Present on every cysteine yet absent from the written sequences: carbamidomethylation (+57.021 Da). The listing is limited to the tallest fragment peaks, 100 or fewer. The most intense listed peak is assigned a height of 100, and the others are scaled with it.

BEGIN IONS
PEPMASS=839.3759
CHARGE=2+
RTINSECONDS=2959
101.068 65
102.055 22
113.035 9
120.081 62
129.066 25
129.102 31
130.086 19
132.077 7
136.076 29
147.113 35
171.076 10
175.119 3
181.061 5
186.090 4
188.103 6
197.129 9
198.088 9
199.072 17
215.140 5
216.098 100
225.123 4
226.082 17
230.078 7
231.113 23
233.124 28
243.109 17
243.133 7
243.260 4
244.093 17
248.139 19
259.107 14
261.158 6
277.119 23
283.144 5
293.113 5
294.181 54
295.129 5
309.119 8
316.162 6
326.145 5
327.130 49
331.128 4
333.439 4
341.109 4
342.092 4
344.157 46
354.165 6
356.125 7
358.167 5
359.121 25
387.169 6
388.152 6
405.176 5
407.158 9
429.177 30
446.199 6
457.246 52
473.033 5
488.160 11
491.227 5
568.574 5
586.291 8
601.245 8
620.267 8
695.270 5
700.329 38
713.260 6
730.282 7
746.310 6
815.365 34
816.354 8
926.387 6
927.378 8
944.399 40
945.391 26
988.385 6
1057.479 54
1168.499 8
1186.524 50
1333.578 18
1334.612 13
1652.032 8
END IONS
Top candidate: TNQFELEDDEYFK
Est. probability: 90%
Modified residues: none
Calculated monoisotopic mass: 1676.7206 Da
Explained intensity: 44%
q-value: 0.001
Protein match: Flagellar MS-ring protein (fliF, S6A4N4)
Protein positions: 452-464
Order taken from the database: T1-N2
Ion assignments: 102.055 -> imm(E), 120.081 -> imm(F), 129.102 -> y1-H2O, 130.086 -> y1-NH3, 136.076 -> imm(Y), 147.113 -> y1, 188.103 -> a2, 198.088 -> b2-H2O, 199.072 -> b2-NH3, 216.098 -> b2, 294.181 -> y2, 316.162 -> a3, 326.145 -> b3-H2O, 327.130 -> b3-NH3, 344.157 -> b3, 387.169 -> internal QFE-H2O, 405.176 -> internal QFE, 457.246 -> y3, 491.227 -> b4, 586.291 -> y4, 620.267 -> b5, 816.354 -> y6, 927.378 -> y7-H2O, 945.391 -> y7

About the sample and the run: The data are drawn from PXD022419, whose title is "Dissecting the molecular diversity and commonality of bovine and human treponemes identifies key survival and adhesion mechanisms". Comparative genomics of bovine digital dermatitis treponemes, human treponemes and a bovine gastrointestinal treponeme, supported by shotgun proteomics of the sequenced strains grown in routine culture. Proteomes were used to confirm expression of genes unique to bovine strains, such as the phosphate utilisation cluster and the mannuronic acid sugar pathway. Experimental condition: organism: Treponema pedis; material: cell pellet. Proteolytic enzyme: trypsin. What were the spectra measured on? Q Exactive.